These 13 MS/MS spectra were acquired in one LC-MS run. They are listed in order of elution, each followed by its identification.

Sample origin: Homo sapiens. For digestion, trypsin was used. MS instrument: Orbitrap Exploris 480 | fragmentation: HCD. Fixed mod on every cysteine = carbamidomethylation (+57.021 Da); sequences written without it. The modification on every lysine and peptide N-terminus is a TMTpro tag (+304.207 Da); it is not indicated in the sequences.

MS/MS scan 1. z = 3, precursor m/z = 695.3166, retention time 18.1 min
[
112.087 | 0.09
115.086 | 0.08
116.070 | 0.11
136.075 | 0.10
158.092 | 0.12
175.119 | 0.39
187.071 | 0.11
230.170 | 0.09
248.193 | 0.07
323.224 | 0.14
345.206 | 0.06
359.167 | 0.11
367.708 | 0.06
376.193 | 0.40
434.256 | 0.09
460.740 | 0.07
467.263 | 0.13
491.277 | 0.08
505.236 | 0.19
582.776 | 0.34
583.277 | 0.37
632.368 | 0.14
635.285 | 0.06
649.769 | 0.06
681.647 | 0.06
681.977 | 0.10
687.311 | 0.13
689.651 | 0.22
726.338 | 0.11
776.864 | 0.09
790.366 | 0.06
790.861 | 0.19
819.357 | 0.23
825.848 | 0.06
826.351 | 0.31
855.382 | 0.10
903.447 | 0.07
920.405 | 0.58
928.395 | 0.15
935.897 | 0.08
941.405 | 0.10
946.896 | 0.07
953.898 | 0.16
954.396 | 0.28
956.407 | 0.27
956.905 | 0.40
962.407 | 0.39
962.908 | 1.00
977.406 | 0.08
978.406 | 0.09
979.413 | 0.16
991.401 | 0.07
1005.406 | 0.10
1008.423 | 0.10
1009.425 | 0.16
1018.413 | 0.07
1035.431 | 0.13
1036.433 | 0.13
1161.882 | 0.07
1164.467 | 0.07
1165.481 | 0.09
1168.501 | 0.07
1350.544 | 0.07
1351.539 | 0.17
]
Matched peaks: y1 (175.119); y4 (376.193); y5 (505.236); y8 (819.357); y9 (920.405); y10 (1035.431); y11 (1164.467); y13 (1350.544); y16(2+) (825.848); b1 (434.256); b2 (491.277); b4(2+) (367.708); b6(2+) (460.740); b8(2+) (582.776); b12(2+) (790.366); y1-NH3 (158.092); y4-NH3 (359.167); y10-NH3 (1018.413); b6-NH3 (903.447); b16-NH3(2+) (946.896); Imm-R-NH3 (112.087); b8(2+) iso1 (583.277); y10 iso1 (1036.433); y11 iso1 (1165.481)
Match: EGSRGEEDTGQEEGGSR, 99%
Theoretical neutral mass: 2082.9375 Da

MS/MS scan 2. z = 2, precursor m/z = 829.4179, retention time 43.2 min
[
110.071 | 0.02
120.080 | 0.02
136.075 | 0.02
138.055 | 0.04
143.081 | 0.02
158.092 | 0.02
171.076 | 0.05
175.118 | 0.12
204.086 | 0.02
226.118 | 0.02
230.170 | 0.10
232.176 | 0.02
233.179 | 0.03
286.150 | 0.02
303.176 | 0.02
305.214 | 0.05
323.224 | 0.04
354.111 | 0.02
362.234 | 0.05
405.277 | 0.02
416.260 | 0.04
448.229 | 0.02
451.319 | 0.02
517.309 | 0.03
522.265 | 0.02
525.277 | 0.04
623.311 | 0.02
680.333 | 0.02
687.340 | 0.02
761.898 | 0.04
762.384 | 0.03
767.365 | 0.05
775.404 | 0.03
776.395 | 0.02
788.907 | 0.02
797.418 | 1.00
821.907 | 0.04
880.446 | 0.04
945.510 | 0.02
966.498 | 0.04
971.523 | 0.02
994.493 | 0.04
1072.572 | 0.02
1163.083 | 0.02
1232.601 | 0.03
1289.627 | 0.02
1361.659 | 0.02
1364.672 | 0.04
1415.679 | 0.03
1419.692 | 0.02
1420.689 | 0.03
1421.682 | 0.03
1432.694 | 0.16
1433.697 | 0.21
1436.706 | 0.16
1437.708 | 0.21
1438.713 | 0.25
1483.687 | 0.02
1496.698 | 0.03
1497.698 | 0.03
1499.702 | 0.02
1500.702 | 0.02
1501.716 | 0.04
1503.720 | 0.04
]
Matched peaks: y1 (175.118); y2 (303.176); y3 (416.260); y4 (517.309); b1 (362.234); b2 (522.265); b3 (623.311); b4 (680.333); b5 (767.365); b6 (880.446); b7 (994.493); y1-NH3 (158.092); y2-NH3 (286.150); y9-CH4SO (971.523); y10-CH4SO (1072.572); y11-CH4SO (1232.601); a7 (966.498); precursor-CH4SO(2+) (797.418); whole tag (305.214)
Match: GCTGSLNM[Oxidation]TLQR, 90%
Theoretical neutral mass: 1656.8248 Da

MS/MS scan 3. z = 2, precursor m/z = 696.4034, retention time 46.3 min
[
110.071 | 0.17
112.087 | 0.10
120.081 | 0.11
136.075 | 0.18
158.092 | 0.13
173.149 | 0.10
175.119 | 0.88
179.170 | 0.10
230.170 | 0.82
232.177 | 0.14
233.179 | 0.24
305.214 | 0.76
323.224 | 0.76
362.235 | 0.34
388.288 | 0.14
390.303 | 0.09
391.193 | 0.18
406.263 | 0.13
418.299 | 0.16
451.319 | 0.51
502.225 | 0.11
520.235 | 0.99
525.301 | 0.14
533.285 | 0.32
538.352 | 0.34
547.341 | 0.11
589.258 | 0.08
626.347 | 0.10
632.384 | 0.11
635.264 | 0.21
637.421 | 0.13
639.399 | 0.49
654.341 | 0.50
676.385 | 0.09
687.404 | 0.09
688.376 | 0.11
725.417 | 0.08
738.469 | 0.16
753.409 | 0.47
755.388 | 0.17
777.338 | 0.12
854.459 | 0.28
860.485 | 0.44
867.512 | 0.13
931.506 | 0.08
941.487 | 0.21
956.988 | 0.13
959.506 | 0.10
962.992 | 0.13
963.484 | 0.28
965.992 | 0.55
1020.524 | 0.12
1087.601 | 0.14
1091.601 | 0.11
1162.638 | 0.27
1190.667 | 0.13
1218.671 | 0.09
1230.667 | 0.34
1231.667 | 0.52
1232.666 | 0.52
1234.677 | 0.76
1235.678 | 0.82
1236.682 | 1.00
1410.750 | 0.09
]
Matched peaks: y1 (451.319); y2 (538.352); y3 (639.399); y4 (738.469); y5 (867.512); b1 (362.235); b2 (525.301); b3 (654.341); b4 (753.409); b5 (854.459); b6 (941.487); a3 (626.347); a4 (725.417); precursor-H2O(2+) (687.404); Imm-Y (136.075); whole tag (305.214)
Match: GYEVTSK, 99%
Theoretical neutral mass: 1390.7953 Da
Probably mixed in: LEEAEKAADESER (3+), giving y1 (175.119); y3 (391.193); y4 (520.235); b2 (547.341); y5 (635.264); b3 (676.385); y7 (777.338)

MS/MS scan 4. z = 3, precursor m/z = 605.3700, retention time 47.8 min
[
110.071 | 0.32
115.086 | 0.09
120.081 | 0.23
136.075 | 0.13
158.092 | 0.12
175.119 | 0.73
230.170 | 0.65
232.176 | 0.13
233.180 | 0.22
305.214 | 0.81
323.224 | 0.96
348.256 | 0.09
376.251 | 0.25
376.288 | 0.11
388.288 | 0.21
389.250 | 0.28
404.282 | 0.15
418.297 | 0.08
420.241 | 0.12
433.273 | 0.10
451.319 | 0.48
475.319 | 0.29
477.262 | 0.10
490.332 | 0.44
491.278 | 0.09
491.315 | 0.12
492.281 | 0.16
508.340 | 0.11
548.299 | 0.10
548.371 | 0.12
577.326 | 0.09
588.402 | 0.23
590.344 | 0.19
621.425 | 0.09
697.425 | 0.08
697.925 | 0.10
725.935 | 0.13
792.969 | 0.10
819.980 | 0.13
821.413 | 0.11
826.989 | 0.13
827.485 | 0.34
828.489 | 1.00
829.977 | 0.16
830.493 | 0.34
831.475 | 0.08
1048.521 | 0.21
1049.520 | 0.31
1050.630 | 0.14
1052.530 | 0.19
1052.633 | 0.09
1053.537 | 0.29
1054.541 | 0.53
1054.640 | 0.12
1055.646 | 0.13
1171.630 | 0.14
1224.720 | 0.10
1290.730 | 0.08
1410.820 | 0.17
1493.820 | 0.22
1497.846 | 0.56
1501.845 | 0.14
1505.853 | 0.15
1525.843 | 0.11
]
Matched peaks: y1 (175.119); y3 (389.250); y8 (1224.720); y10 (1410.820); b1 (404.282); b2 (491.315); y1-NH3 (158.092); a1 (376.288); whole tag (305.214)
Match: VSVSQTSKLTR, 90%
Theoretical neutral mass: 1813.0918 Da

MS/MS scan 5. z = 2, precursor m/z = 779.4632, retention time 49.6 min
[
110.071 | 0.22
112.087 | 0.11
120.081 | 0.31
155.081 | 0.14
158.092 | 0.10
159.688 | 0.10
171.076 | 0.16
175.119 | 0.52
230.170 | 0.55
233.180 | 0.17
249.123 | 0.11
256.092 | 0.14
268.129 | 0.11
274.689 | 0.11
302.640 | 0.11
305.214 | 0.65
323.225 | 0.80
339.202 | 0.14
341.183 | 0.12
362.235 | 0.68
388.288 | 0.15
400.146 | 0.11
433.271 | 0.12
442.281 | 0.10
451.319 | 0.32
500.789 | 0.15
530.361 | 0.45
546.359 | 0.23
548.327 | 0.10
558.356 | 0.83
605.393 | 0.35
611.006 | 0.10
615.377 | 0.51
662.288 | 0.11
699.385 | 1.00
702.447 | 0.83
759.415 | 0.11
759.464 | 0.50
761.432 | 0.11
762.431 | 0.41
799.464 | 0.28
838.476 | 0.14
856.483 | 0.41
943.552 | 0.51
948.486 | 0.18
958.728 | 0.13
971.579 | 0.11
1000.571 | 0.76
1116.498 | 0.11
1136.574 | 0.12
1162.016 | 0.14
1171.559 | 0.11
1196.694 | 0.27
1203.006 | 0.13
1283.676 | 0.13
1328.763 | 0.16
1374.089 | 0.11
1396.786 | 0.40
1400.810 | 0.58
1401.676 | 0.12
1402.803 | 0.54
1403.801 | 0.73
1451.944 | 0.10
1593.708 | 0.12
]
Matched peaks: y1 (451.319); y3 (605.393); y4 (702.447); y5 (759.464); y7 (943.552); y8 (1000.571); y8(2+) (500.789); y10 (1196.694); b1 (362.235); b3 (558.356); b4 (615.377); b6 (799.464); b7 (856.483); b7-H2O (838.476); a3 (530.361); internal VGPS (341.183); whole tag (305.214)
Match: GPVGPSGPPGK, 99%
Theoretical neutral mass: 1556.9172 Da

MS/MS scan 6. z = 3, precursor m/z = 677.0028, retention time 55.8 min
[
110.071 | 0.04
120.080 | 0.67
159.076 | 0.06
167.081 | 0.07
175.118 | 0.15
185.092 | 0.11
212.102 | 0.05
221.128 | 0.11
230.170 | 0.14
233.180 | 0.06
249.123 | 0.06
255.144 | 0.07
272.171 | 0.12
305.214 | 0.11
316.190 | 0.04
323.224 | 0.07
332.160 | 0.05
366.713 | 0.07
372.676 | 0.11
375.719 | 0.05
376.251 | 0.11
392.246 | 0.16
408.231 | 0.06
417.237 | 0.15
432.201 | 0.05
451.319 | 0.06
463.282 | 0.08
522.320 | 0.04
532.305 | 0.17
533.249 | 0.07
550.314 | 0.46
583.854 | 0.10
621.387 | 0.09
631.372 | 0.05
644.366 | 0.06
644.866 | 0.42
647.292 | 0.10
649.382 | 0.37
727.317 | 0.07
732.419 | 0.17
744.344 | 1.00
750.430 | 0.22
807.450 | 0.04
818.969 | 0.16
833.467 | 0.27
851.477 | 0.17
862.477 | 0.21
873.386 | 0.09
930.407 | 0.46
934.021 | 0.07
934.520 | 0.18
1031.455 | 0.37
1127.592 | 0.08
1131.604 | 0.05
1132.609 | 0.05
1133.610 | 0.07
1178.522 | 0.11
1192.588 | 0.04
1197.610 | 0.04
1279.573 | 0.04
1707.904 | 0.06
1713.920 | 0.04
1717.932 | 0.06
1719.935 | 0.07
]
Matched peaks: y1 (175.118); y2 (272.171); y3 (432.201); y4 (533.249); y5 (647.292); y6 (744.344); y6(2+) (372.676); y7 (873.386); y8 (930.407); y9 (1031.455); y10 (1178.522); y11 (1279.573); b1 (376.251); b2 (463.282); b3 (550.314); b4 (649.382); b5 (750.430); b6 (851.477); y2-NH3 (255.144); y6-NH3 (727.317); b3-H2O (532.305); b4-H2O (631.372); b5-H2O (732.419); b6-H2O (833.467); a3 (522.320); a4 (621.387); internal TG (159.076); internal PN (212.102); internal TF-CO (221.128); internal TF (249.123); Imm-F (120.080); whole tag (305.214)
Match: ASSVTTFTGEPNTCPR, 99%
Theoretical neutral mass: 2027.9907 Da

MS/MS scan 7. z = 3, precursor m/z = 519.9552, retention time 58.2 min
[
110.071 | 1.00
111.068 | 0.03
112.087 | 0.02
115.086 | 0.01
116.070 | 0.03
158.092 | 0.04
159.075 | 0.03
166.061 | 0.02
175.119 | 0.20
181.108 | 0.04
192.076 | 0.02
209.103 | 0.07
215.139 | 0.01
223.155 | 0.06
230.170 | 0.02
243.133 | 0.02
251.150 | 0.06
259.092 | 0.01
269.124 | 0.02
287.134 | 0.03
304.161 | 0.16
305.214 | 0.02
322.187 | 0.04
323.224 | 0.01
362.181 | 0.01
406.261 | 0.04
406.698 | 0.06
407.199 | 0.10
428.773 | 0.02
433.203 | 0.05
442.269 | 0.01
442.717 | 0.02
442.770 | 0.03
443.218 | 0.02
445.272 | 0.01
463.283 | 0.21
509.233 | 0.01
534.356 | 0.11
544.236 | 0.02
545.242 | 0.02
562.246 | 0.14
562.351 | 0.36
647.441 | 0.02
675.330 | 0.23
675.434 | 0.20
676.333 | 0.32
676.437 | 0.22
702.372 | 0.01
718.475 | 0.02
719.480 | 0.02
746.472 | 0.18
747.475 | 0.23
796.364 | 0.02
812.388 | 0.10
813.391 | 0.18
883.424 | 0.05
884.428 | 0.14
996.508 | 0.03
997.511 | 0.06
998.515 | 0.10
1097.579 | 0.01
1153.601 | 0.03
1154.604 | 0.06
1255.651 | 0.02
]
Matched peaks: y1 (175.119); y2 (304.161); y3 (433.203); y4 (562.246); y5 (675.330); y6 (812.388); y6(2+) (406.698); y7 (883.424); y8 (996.508); b1 (406.261); b2 (463.283); b3 (562.351); b4 (675.434); b5 (746.472); b6(2+) (442.269); y1-NH3 (158.092); y2-NH3 (287.134); y4-H2O (544.236); b2-H2O (445.272); a3 (534.356); a4 (647.441); a5 (718.475); internal AH-CO (181.108); internal AH (209.103); internal LE-CO (215.139); internal HL-CO (223.155); internal LE (243.133); internal HL (251.150); internal EE (259.092); internal LAH (322.187); internal HLEE (509.233); Imm-H (110.071); Imm-R-NH3 (112.087); whole tag (305.214)
Match: TGVLAHLEEER, 99%
Theoretical neutral mass: 1556.8483 Da

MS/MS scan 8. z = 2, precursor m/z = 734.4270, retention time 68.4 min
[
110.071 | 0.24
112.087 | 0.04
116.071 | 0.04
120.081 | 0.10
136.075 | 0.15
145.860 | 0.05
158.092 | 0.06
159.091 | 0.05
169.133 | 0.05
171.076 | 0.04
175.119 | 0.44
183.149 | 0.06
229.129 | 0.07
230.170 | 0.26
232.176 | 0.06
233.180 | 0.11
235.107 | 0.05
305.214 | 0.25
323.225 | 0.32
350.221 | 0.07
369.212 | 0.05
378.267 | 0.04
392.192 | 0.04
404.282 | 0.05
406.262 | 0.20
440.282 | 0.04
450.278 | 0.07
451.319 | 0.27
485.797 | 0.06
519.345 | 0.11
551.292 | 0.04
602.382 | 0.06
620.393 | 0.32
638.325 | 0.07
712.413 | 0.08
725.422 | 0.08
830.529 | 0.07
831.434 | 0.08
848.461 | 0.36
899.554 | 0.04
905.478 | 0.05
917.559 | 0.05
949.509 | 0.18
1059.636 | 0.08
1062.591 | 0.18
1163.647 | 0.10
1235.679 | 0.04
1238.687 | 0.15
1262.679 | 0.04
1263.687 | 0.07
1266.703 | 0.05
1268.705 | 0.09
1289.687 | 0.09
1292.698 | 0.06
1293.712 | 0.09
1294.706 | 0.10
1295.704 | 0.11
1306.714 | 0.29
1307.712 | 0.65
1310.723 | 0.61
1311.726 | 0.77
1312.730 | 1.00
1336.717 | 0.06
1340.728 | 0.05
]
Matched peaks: y1 (175.119); y5 (551.292); y6 (638.325); y8 (848.461); y9 (949.509); y10 (1062.591); b1 (406.262); b2 (519.345); b3 (620.393); b5 (830.529); b6 (917.559); b8 (1059.636); y1-NH3 (158.092); y2-NH3 (229.129); y3-NH3 (392.192); y8-NH3 (831.434); b3-H2O (602.382); b6-H2O (899.554); a1 (378.267); precursor-H2O(2+) (725.422); internal PISA (369.212); Imm-R-NH3 (112.087); Imm-Y (136.075); whole tag (305.214)
Match: TLTPISAAYAR, 99%
Theoretical neutral mass: 1466.8418 Da

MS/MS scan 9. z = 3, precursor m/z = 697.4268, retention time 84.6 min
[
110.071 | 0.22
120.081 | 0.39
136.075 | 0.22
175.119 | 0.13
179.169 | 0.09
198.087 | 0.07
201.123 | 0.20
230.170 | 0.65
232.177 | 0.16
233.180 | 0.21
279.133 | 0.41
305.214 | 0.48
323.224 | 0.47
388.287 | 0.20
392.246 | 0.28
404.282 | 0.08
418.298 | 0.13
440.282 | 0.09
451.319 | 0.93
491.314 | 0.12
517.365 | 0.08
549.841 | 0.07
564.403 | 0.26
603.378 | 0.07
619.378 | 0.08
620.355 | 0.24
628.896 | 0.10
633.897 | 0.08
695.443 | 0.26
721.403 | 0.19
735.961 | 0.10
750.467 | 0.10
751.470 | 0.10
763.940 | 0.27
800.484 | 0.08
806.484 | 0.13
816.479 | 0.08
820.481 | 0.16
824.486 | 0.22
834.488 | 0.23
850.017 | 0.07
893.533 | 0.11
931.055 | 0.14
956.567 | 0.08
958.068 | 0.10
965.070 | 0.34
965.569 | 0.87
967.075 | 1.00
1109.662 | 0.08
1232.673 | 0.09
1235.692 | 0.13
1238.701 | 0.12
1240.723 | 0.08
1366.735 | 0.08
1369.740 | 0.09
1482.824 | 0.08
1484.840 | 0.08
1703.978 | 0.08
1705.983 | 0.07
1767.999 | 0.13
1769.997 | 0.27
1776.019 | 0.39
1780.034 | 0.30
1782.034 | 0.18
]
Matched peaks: y1 (451.319); y2 (564.403); y3 (695.443); y4 (824.486); y5(2+) (628.896); y7(2+) (735.961); y8(2+) (800.484); y9(2+) (850.017); b1 (392.246); b2 (491.314); b3 (620.355); b4 (721.403); b5 (834.488); b6(2+) (633.897); b8(2+) (763.940); b9(2+) (820.481); b5-H2O (816.479); whole tag (305.214)
Match: SVETLKEMIK, 99%
Theoretical neutral mass: 2089.2638 Da

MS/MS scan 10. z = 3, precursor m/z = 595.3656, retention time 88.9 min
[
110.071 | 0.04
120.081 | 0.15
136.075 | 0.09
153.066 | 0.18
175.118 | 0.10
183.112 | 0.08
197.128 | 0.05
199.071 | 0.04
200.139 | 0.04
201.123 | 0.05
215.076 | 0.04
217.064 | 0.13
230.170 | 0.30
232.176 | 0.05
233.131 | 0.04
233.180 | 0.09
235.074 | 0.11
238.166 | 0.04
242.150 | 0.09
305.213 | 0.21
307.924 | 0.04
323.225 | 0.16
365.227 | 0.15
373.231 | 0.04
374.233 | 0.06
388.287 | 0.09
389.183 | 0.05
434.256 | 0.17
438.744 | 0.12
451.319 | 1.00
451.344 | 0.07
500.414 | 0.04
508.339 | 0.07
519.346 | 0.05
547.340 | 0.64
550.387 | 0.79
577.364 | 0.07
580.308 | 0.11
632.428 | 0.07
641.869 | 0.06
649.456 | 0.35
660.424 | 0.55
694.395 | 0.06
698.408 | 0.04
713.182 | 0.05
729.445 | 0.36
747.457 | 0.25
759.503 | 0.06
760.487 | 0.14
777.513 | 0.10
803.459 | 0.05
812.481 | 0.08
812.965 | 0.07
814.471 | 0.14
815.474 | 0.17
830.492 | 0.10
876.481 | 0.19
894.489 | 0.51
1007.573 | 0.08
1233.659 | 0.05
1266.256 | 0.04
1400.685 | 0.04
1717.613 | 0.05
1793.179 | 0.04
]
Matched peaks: y1 (451.319); y2 (550.387); y3 (649.456); y4 (777.513); b1 (434.256); b2 (547.340); b3 (660.424); b4 (747.457); b5 (894.489); b6 (1007.573); y4-H2O (759.503); y4-NH3 (760.487); b4-H2O (729.445); b5-CH4SO (830.492); b5-H2O (876.481); a2 (519.346); a3 (632.428); internal IS-H2O (183.112); internal IS (201.123); internal SM[Oxidation]-H2O (217.064); internal SM[Oxidation] (235.074); internal IQ (242.150); internal M[Oxidation]IQ (389.183); whole tag (305.213)
Match: ELISM[Oxidation]IQVVK, 99%
Theoretical neutral mass: 1783.0774 Da

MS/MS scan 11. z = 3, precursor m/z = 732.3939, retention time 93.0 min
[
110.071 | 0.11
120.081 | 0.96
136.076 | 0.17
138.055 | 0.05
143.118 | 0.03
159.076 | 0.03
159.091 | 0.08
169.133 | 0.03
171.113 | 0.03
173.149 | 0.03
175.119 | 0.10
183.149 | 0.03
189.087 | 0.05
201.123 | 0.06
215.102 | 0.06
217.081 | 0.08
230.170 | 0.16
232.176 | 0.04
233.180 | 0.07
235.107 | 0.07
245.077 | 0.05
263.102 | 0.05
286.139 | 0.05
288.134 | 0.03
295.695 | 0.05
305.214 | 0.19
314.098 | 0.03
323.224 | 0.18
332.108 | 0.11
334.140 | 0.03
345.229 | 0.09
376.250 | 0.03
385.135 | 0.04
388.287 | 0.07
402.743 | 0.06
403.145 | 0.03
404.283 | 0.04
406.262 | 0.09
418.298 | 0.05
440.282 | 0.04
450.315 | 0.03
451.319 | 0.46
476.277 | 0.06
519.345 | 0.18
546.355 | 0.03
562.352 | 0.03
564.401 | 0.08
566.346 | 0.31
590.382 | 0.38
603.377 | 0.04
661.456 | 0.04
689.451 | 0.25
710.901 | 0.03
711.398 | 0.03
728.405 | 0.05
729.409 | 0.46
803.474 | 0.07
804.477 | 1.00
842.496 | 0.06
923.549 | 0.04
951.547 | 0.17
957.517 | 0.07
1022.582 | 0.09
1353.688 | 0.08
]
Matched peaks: y1 (451.319); y2 (566.346); y3 (729.409); y4 (842.496); y5 (957.517); b1 (406.262); b2 (519.345); b3 (590.382); b4 (689.451); b5 (804.477); b6 (951.547); b7 (1022.582); b10 (1353.688); y3-H2O (711.398); a4 (661.456); a6 (923.549); internal AV-CO (143.118); internal AS (159.076); internal AV (171.113); internal SE-CO (189.087); internal VD (215.102); internal SE (217.081); internal DF-CO (235.107); internal ED (245.077); internal DF (263.102); internal AVD (286.139); internal SED-H2O (314.098); internal SED (332.108); internal DFA (334.140); internal ASED (403.145); Imm-F (120.081); Imm-Y (136.076); whole tag (305.214)
Match: TIAVDFASEDIYDK, 99%
Theoretical neutral mass: 2194.1655 Da

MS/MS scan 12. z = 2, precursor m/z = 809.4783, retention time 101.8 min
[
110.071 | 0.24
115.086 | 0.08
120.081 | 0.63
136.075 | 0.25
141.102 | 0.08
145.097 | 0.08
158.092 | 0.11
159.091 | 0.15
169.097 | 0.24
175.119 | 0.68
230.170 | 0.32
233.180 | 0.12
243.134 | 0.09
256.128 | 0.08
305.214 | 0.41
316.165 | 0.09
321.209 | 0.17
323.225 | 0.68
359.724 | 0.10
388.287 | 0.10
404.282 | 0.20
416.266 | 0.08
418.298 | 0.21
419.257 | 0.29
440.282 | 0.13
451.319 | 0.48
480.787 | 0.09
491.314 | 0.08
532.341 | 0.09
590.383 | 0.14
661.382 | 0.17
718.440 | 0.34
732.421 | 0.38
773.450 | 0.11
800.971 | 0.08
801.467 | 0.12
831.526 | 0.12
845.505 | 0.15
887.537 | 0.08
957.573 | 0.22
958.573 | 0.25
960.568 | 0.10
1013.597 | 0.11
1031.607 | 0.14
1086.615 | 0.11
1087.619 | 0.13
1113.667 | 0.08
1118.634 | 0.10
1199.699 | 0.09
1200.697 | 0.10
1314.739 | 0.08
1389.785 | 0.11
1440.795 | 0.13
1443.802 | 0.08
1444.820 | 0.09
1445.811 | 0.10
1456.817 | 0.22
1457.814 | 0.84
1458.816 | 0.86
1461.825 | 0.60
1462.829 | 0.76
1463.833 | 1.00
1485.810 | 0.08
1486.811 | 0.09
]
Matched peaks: y1 (175.119); y7 (773.450); y9 (957.573); y10 (1086.615); y11 (1199.699); b1 (419.257); b2 (532.341); b3 (661.382); b4 (732.421); b5 (845.505); b7 (1031.607); y1-NH3 (158.092); b7-H2O (1013.597); precursor-NH3(2+) (800.971); whole tag (305.214); precursor-NH3(2+) iso1 (801.467); y9 iso1 (958.573); y10 iso1 (1087.619); y11 iso1 (1200.697)
Match: NLEAIVSVIAER, 99%
Theoretical neutral mass: 1616.9422 Da

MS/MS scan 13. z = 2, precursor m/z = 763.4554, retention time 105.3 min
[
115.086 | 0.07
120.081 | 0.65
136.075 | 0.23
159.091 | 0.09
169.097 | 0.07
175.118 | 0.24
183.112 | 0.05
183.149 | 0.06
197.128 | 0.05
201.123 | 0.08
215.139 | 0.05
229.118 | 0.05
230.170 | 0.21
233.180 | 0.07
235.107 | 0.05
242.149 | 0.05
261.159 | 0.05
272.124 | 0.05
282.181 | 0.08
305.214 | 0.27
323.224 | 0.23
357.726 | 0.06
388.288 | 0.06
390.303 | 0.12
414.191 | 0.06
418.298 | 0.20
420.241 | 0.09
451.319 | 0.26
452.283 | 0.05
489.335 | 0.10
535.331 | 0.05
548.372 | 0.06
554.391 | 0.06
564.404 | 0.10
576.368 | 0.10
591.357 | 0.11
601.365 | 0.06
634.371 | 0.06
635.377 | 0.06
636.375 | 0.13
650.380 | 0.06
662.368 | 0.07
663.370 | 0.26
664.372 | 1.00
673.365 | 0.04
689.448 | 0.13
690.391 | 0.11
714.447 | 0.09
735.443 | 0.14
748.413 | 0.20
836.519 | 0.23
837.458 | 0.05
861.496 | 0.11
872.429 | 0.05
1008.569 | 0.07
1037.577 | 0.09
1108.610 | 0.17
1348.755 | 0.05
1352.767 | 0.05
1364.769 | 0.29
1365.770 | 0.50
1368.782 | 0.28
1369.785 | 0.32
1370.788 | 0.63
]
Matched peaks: y1 (175.118); y6 (690.391); y7 (837.458); y9 (1037.577); y10 (1108.610); b1 (418.298); b2 (489.335); b3 (576.368); b4 (689.448); b5 (836.519); y6-NH3 (673.365); a1 (390.303); a3 (548.372); internal PAL (282.181); Imm-F (120.081); whole tag (305.214)
Match: LASLFPALFSR, 99%
Theoretical neutral mass: 1524.8989 Da